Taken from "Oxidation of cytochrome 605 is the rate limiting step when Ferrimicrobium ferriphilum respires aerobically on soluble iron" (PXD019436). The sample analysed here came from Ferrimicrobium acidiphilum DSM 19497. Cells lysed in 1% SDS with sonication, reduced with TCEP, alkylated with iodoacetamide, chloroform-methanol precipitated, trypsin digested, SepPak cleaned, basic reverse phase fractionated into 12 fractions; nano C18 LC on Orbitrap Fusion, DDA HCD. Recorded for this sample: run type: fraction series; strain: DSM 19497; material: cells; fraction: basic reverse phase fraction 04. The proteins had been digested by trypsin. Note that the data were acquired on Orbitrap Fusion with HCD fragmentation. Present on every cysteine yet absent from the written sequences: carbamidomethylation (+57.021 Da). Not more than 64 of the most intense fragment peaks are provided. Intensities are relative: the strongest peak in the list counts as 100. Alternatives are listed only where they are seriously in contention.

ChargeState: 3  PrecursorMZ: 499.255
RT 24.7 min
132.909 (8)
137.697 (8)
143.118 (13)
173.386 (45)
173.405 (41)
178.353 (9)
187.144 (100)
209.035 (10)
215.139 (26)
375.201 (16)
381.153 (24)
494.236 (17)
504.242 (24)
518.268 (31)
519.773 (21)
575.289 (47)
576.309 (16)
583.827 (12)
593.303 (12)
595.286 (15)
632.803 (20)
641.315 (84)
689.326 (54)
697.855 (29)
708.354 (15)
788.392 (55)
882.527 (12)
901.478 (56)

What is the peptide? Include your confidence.
TLDQHLVNAQ(+0.98)EAR
How sure: almost certain

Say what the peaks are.
a_2 at 187.144, y_11^2 at 641.315, y_8 at 901.478, y_7 at 788.392, y_6 at 689.326, y_5 at 575.289, y_12^2 at 697.855, b_2 at 215.139, internal-DQH at 381.153, y_4 at 504.242, y_9^2 at 519.773, y_11-NH3^2 at 632.803, internal-LDQH at 494.236, y_3 at 375.201, b_5 at 595.286

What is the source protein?
DNA topoisomerase 1 (topA, A0A0D8FUM1), residues 140 to 152.

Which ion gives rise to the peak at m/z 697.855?
Ion y_12^2 is the peak at m/z 697.855: the last 12 residues (LDQHLVNAQEAR), charge 2+.